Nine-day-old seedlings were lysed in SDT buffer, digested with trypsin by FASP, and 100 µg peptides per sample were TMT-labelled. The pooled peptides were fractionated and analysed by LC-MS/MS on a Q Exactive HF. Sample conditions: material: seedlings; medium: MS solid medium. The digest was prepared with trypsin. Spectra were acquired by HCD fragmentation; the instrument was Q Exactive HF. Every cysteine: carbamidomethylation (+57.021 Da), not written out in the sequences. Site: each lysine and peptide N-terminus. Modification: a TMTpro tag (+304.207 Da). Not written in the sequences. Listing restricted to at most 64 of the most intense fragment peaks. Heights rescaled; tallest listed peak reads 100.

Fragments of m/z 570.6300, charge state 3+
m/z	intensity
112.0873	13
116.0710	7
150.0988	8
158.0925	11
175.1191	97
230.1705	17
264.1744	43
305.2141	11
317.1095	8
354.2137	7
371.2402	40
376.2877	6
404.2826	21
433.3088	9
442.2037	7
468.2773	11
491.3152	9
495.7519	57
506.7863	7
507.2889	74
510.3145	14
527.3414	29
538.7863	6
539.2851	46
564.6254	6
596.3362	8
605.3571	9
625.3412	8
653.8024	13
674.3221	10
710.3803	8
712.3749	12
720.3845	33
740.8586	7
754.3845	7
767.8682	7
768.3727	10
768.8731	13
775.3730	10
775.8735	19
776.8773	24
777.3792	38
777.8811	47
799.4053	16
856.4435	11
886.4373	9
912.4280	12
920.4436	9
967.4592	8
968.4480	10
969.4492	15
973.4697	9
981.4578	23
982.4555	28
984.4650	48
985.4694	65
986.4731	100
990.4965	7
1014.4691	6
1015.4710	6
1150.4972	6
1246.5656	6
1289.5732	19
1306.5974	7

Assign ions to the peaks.
ion	m/z
y1	175.1191
y3	371.2402
y4	527.3414
y4²⁺	264.1744
y9	990.4965
y9²⁺	495.7519
y13	1306.5974
y13²⁺	653.8024
b1	404.2826
b2	491.3152
b4	605.3571
b5	720.3845
y1-NH3	158.0925
y3-NH3	354.2137
y4-NH3	510.3145
y5-NH3	625.3412
y6-NH3	712.3749
y7-NH3	799.4053
y8-NH3	886.4373
y9-NH3	973.4697
y13-NH3	1289.5732
a1	376.2877
precursor-H2O³⁺	564.6254
internal SGGD	317.1095
immonium R-NH3	112.0873
intact tag	305.2141

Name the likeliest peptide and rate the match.
  VSGGDSSSSDRPVR	0.99

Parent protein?
Choline-phosphate cytidylyltransferase 2 (CCT2, F4JJE0), residues 9 to 22 (shared; other genes: 2).